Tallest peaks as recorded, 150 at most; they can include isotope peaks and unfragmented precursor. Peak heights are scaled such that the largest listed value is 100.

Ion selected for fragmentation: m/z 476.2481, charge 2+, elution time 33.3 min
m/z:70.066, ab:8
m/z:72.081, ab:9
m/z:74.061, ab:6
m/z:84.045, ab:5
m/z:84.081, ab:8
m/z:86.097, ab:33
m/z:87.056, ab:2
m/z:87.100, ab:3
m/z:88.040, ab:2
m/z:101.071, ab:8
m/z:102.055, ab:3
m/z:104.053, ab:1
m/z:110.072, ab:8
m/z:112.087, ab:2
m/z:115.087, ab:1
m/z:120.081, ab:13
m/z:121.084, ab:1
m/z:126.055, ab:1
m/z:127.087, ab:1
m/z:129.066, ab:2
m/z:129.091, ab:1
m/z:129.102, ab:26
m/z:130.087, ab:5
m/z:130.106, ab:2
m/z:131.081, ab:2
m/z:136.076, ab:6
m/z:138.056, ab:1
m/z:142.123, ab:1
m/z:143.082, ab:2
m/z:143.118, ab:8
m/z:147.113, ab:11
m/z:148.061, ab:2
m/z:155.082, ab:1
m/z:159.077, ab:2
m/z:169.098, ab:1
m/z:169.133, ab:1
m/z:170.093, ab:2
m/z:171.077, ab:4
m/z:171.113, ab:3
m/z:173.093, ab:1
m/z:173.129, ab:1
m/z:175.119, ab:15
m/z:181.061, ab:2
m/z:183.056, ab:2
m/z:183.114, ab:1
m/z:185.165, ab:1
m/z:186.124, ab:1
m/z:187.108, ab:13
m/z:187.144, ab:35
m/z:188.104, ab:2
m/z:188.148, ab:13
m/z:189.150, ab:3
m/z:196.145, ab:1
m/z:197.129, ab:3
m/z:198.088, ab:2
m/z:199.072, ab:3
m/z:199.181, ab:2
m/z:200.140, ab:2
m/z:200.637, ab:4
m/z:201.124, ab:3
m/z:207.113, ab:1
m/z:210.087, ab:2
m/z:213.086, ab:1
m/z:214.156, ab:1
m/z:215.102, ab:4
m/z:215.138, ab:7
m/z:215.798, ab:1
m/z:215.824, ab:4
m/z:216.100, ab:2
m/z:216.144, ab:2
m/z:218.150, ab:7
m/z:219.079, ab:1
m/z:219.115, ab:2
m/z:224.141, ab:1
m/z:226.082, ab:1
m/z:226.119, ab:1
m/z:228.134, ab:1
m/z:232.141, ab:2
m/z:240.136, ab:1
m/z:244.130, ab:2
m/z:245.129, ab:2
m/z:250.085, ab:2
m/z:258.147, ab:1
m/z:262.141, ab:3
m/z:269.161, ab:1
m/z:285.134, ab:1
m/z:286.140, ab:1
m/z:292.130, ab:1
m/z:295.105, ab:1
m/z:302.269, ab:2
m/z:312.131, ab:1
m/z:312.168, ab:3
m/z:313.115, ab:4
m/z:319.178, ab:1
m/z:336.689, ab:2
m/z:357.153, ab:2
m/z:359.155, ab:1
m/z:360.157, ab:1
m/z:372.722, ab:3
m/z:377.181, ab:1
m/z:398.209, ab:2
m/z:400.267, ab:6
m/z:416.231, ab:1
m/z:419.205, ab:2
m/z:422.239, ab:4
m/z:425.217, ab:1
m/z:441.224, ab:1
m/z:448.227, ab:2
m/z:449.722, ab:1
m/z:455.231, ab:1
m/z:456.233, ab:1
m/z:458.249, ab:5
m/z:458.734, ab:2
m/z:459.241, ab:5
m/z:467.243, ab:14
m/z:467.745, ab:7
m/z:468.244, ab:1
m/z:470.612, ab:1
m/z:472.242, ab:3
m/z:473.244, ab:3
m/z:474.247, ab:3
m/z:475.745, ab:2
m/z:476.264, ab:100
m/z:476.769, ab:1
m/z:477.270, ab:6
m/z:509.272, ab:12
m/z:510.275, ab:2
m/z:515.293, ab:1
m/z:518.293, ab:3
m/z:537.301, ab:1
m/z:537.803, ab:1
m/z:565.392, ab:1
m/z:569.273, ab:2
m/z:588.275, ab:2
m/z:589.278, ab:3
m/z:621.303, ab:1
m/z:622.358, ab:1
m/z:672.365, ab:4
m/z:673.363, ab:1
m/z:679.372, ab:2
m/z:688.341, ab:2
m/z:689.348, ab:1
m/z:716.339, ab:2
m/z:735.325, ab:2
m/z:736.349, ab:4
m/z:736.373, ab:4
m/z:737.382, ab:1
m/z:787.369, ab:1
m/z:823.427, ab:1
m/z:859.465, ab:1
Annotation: 86.097 [immonium L/I], 129.102 [y1-H2O+], 467.243 [p-H2O++], 120.081 [immonium F], 509.272 [y5+], 147.113 [y1+], 101.071 [a1+], 84.081 [immonium K-NH3], 218.150 [y2+], 467.745 [p-H2O++ isotope], 130.087 [y1-NH3+], 84.045 [immonium Q-NH3], 313.115 [b4-NH3+], 422.239 [y4+], 199.072 [b2-NH3+], 201.124 [y2-NH3+], 87.100 [immonium L/I isotope], 510.275 [y5+ isotope], 569.273 [b7-H2O+], 130.106 [y1-H2O+ isotope], 679.372 [y7+], 198.088 [b2-H2O+], 200.140 [y2-H2O+], 188.104 [a2+], 216.100 [b2+], 716.339 [b8-H2O+], 245.129 [a3+], 823.427 [y9+], 121.084 [immonium F isotope], 292.130 [internal-SGF], 622.358 [y6+], 258.147 [internal-GLS], 787.369 [b9-H2O+], 312.131 [b4-H2O+], 468.244 [p-H2O++ 2nd isotope], 228.134 [internal-GGL], 240.136 [internal-GLS-H2O], 425.217 [b5-H2O+]
Ranking:
1. QSGGLSGFAK (prob. 99%)
Chemical formula: C41H66N12O14; Precursor mass error: -0.5 ppm; Intensity explained: 32%; Cleavages seen: 8 of 9; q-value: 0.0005; From protein: 1-deoxy-D-xylulose-5-phosphate synthase (DXS, D7G8U2); Protein's organism: Ectocarpus siliculosus; Neutral mass: 950.482 Da; Stretches of unproven order: G7-F8

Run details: The sample was sourced from Ectocarpus siliculosus. Sample conditions: strain: Ec32; material: histones from isolated nuclei; extract: acid-extracted histones, SDS-PAGE gel band, protease digest. Digestion enzyme: trypsin. Acquired on Q Exactive HF-X with HCD.